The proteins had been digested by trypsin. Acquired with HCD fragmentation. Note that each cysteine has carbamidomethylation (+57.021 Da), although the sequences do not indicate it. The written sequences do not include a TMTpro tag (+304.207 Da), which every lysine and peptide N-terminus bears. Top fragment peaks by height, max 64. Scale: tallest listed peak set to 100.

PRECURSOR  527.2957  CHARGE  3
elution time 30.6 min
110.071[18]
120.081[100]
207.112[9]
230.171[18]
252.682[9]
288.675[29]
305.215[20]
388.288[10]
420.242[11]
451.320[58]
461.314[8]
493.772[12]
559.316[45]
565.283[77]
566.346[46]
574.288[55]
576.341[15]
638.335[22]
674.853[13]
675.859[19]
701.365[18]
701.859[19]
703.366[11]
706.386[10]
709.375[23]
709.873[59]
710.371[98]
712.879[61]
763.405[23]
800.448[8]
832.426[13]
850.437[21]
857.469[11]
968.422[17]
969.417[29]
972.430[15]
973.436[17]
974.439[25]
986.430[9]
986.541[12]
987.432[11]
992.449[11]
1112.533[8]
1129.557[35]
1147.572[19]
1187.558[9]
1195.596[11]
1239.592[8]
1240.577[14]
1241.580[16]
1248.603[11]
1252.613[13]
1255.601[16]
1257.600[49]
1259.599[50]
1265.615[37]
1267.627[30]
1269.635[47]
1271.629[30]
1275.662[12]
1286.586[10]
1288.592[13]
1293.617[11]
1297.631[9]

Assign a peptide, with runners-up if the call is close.
RDFGSFDK
Reliability: confident

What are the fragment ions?
  120.081 immonium F
  565.283 b7++
  451.320 y1
  566.346 y2
  559.316 b2-NH3
  1129.557 b7
  288.675 b2++
  763.405 b4-NH3
  850.437 b5-NH3
  305.215 whole tag
  576.341 b2
  857.469 y5
  706.386 b3-NH3
  461.314 b1
  1112.533 b7-NH3
  800.448 y4

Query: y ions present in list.
y1, y2, y4 and y5.

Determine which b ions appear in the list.
b1, b2 and b7.